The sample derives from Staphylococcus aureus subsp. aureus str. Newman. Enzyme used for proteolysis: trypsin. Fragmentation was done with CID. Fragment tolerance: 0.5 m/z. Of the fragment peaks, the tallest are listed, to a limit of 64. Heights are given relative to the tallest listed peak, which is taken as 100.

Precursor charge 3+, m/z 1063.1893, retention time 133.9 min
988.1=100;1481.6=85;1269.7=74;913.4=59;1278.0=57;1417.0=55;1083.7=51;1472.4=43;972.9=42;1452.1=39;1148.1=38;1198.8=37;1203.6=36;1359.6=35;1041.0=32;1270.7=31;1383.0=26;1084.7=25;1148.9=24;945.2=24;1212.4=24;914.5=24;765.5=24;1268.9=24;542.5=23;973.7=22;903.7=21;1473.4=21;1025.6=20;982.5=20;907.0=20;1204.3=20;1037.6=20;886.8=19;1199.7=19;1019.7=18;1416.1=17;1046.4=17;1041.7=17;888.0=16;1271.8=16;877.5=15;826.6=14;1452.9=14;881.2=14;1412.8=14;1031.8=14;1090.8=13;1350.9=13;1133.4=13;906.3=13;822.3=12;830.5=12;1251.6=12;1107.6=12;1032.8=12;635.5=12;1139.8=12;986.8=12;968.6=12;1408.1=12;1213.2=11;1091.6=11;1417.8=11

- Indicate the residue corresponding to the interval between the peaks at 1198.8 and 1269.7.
  Observed difference: 70.9. Matching residue: alanine (A). Residue mass: 71.0.

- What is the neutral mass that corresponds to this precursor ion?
  Neutral mass: 3186.546 Da; formula: (m/z − 1.00728) × 3.

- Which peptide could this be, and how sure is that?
  LIEDYMQDVK[+8.0142]GDENFIADGLSFEQMK[+8.0142]K[+8.0142] [99%]

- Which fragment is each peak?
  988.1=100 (y25(3+));1481.6=85 (y25(2+));1269.7=74 (y11);913.4=59 (y7);1278.0=57 (y22(2+));1417.0=55 (y24(2+));1083.7=51 (y9);1472.4=43 (unassigned);972.9=42 (y17(2+));1452.1=39 (unassigned);1148.1=38 (y20(2+));1198.8=37 (y10);1203.6=36 (unassigned);1359.6=35 (y23(2+));1041.0=32 (y18(2+));1270.7=31 (y11 isotope);1383.0=26 (y12);1084.7=25 (y9 isotope);1148.9=24 (unassigned);945.2=24 (unassigned);1212.4=24 (y21(2+));914.5=24 (y7 isotope);765.5=24 (b6 or y13(2+));1268.9=24 (unassigned);542.5=23 (y9(2+));973.7=22 (unassigned);903.7=21 (b15(2+));1473.4=21 (unassigned);1025.6=20 (unassigned);982.5=20 (unassigned);907.0=20 (unassigned);1204.3=20 (unassigned);1037.6=20 (unassigned);886.8=19 (unassigned);1199.7=19 (y10 isotope);1019.7=18 (unassigned);1416.1=17 (unassigned);1046.4=17 (unassigned);1041.7=17 (unassigned);888.0=16 (unassigned);1271.8=16 (unassigned);877.5=15 (unassigned);826.6=14 (y6);1452.9=14 (unassigned);881.2=14 (unassigned);1412.8=14 (unassigned);1031.8=14 (unassigned);1090.8=13 (y19(2+));1350.9=13 (unassigned);1133.4=13 (unassigned);906.3=13 (unassigned);822.3=12 (unassigned);830.5=12 (unassigned);1251.6=12 (y11-H2O);1107.6=12 (b9);1032.8=12 (unassigned);635.5=12 (y11(2+));1139.8=12 (unassigned);986.8=12 (b17-H2O(2+));968.6=12 (unassigned);1408.1=12 (unassigned);1213.2=11 (unassigned);1091.6=11 (unassigned);1417.8=11 (unassigned)

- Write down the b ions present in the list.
  b9 and b15.